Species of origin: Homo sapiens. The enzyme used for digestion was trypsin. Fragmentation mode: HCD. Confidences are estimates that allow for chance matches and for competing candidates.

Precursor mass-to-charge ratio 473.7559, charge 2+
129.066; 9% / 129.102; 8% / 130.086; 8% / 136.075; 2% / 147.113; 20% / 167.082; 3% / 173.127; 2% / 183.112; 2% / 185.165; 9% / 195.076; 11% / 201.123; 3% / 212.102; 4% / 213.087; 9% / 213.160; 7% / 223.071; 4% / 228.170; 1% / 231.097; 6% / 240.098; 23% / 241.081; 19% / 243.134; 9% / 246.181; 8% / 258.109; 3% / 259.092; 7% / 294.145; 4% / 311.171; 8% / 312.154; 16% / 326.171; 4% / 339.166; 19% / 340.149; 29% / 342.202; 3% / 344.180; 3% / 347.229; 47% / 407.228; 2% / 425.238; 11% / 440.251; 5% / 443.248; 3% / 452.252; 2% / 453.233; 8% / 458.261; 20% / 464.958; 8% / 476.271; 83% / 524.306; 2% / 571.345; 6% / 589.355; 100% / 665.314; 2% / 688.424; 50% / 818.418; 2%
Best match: EQ(deam)VLETVK (likely) or EQVLETVK at M+1 (long shot)
Protein: Glutamyl aminopeptidase (ENPEP, Q07075)
Protein positions: 926-933
Precursor neutral mass: 945.497 Da
Annotated peaks (top candidate):
ion	m/z
y5+	589.355
y4+	476.271
y6+	688.424
y3+	347.229
b3-H2O+	340.149
y1+	147.113
y4-H2O+	458.261
b2-H2O+	241.081
internal-VL-CO	185.165
internal-LE	243.134
y1-NH3+	130.086
y2+	246.181
y1-H2O+	129.102
b4-H2O+	453.233
internal-VL	213.160
b2+	259.092
a2+	231.097
y5-H2O+	571.345
internal-LET-H2O	326.171
internal-LET	344.180
internal-VLET	443.248
internal-TV	201.123
internal-Q(deam)VL	342.202
internal-TV-CO	173.127
internal-TV-H2O	183.112
y2-H2O+	228.170